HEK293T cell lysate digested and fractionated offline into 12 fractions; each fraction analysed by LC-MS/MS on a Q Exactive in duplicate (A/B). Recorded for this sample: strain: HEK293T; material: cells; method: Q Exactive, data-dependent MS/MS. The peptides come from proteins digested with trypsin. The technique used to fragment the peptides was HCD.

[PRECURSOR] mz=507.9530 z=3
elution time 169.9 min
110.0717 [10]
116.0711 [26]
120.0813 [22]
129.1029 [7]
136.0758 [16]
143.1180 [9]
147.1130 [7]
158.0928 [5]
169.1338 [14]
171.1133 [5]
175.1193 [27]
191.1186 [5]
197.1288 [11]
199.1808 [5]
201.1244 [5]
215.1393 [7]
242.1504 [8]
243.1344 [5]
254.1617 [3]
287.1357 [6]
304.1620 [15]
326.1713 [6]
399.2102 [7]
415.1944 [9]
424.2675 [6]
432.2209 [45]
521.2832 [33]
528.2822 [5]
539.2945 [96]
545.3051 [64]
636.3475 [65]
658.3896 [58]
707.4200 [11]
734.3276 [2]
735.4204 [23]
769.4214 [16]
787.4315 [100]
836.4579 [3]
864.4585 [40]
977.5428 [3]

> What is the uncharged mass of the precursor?
The expression (m/z − 1.00728) × 3 evaluates to 1520.837 Da.

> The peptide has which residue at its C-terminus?
The residue is arginine (R).

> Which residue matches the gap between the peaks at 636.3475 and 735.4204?
The difference is 99.0729, which corresponds to valine (V), residue mass 99.0684.

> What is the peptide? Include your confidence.
PRGLDPVEILQER - 99%

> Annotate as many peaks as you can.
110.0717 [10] none
116.0711 [26] none
120.0813 [22] none
129.1029 [7] none
136.0758 [16] none
143.1180 [9] int GL-CO
147.1130 [7] none
158.0928 [5] y1-NH3
169.1338 [14] int PV-CO
171.1133 [5] int GL
175.1193 [27] y1
191.1186 [5] none
197.1288 [11] int PV
199.1808 [5] none
201.1244 [5] none
215.1393 [7] int EI-CO
242.1504 [8] int LQ
243.1344 [5] int EI
254.1617 [3] b2
287.1357 [6] y2-NH3
304.1620 [15] y2
326.1713 [6] int LDP
399.2102 [7] none
415.1944 [9] y3-NH3
424.2675 [6] b4
432.2209 [45] y3
521.2832 [33] b5-H2O
528.2822 [5] y4-NH3
539.2945 [96] b5
545.3051 [64] y4
636.3475 [65] b6
658.3896 [58] y5
707.4200 [11] a7
734.3276 [2] none
735.4204 [23] b7
769.4214 [16] y6-H2O
787.4315 [100] y6
836.4579 [3] a8
864.4585 [40] b8
977.5428 [3] b9

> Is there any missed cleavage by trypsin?
1; cleavage was missed after R2.